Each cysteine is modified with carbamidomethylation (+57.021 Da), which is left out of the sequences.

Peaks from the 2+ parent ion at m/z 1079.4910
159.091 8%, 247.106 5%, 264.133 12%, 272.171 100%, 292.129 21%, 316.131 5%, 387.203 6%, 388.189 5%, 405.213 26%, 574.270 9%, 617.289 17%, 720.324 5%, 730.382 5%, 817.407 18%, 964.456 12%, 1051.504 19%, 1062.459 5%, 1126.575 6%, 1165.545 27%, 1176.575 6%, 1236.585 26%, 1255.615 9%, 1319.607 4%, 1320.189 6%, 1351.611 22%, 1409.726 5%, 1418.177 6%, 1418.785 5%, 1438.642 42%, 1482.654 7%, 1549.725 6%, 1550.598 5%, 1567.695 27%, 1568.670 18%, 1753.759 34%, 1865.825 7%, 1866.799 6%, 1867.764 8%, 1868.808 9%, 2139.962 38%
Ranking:
  QYIWESDANSFSITEDPR 99%
Modified residues: none | Chemical formula: C95H136N24O34 | Precursor mass error: +1.1 ppm | Bonds covered: 12 of 17
Annotation:
ion	m/z
y2	272.171
y3	387.203
y5	617.289
y7	817.407
y9	1051.504
y10	1165.545
y11	1236.585
y12	1351.611
y13	1438.642
y14	1567.695
y15	1753.759
b2	292.129
b3	405.213
b3-NH3	388.189
b4-NH3	574.270
b16-H2O	1868.808
a2	264.133
internal WE	316.131
W immonium	159.091

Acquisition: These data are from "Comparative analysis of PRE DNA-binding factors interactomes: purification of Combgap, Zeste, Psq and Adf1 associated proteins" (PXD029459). The sample is from Drosophila melanogaster. Sample details: strain: S2 cells; material: nuclear extract; extract: immunoprecipitation eluate. The protease used was trypsin. Measurements were performed with Orbitrap Fusion Lumos as the instrument.